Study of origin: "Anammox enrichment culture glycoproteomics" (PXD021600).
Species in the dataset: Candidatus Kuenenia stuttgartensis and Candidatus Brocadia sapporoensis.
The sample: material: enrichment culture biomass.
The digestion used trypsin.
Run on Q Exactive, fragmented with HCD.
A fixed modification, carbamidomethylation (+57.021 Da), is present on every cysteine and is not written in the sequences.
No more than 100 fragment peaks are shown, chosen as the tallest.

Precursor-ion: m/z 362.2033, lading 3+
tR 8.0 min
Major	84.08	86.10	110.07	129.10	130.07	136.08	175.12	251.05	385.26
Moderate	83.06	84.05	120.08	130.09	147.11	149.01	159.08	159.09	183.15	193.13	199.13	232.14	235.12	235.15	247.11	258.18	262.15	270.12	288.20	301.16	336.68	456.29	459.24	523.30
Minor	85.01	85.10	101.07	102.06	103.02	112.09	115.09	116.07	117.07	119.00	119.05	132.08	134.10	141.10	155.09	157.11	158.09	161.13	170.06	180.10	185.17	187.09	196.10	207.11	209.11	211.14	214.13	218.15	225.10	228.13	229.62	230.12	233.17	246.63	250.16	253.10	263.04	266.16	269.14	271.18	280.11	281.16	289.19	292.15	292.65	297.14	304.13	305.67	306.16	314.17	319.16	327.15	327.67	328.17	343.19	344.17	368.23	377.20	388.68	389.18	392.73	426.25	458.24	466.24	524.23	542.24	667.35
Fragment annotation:
175.12 → y1 +R
288.20 → y2 +I
385.26 → y3 +P
193.13 → y3++
456.29 → y4 +A
266.16 → b2 +HK
466.24 → b4 +AE
157.11 → y1-H2O
158.09 → y1-NH3
271.18 → y2-NH3
368.23 → y3-NH3
84.05 → imm E-H2O
84.08 → imm K-NH3
86.10 → imm L/I
102.06 → imm E
110.07 → imm H
112.09 → imm R-NH3
136.08 → imm Y
Rank 1: HKAEYAPIR
Match confidence: confident
Competing matches: -
Modifications: none
Formula: C49H77N15O13
Calculated mass: 1083.5825 Da
Matched intensity: 39%
Bond coverage: 6 of 8
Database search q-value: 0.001
Taxon: Kuenenia stuttgartiensis
Residues the ladder does not order: H1-K2, A3-E4
Another precursor seems to contribute: QWTGSPHAAK [z=3] - y1 147.11, y2 218.15, y3 289.19, y4 426.25, y5 523.30, y7 667.35